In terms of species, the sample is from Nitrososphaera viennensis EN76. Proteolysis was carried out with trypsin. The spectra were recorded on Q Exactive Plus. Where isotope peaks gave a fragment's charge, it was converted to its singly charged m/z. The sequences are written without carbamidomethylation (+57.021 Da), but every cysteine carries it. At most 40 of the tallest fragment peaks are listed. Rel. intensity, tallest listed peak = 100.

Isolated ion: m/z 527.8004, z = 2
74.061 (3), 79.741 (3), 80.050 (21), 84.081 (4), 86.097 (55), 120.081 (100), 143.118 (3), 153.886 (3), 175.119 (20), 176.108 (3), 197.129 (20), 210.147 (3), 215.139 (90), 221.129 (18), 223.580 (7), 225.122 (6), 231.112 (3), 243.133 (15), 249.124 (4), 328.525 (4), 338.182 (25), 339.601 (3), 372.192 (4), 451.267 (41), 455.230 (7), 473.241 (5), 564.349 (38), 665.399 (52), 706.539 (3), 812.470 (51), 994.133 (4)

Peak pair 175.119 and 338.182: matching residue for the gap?
The observed gap, 163.063, agrees with the residue mass of tyrosine (Y), 163.063.

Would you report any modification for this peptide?
No.

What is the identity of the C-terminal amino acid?
Arginine (R).

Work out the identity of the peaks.
* 120.081 = Imm-F
* 215.139 = a2
* 86.097 = Imm-L/I
* 665.399 = y5
* 812.470 = y6
* 451.267 = y3
* 564.349 = y4
* 338.182 = y2
* 175.119 = y1
* 221.129 = internal FT-28
* 243.133 = b2
* 225.122 = b2-18
* 473.241 = b4-18
* 372.192 = b3-18
* 249.124 = internal FT
* 231.112 = internal FT-18
* 74.061 = Imm-T

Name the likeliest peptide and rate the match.
ELFTLLYR (99%)

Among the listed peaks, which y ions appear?
y1, y2, y3, y4, y5 and y6.